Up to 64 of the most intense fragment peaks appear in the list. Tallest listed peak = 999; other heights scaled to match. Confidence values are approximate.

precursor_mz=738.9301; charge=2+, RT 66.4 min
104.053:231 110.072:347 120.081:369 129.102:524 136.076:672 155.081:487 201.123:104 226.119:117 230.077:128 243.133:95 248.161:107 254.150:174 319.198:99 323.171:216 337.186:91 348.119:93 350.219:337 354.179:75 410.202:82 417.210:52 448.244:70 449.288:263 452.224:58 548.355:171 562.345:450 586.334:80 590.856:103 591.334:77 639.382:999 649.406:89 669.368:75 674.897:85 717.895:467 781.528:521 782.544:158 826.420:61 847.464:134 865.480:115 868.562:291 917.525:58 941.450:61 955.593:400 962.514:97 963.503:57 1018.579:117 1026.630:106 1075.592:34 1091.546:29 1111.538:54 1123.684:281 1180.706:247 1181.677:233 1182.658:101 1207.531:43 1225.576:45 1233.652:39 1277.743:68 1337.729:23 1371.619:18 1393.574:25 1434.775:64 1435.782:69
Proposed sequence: AGAPGPASSPALLVLR - high
Elemental formula: C66H113N19O19; Calculated mass: 1475.8460 Da; Precursor mass error: -0.2 ppm; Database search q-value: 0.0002
Peak annotations: 781.528 (y7) | 868.562 (y8 +S) | 955.593 (y9 +S) | 1026.630 (y10 +A) | 1123.684 (y11 +P) | 562.345 (y11^2+) | 1180.706 (y12 +G) | 590.856 (y12^2+) | 639.382 (y13^2+ +P) | 674.897 (y14^2+ +A) | 354.179 (b5) | 226.119 (internal GAP) | 323.171 (internal APGP) | 410.202 (internal PGPAS)

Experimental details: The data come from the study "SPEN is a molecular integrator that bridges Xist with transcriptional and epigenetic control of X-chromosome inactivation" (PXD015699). Sample species: Mus musculus. Recorded for this sample: material: nuclear extract; extract: GFP-trap immunoprecipitate. Enzyme: trypsin. Precursors were fragmented using HCD; instrument: Q Exactive HF-X.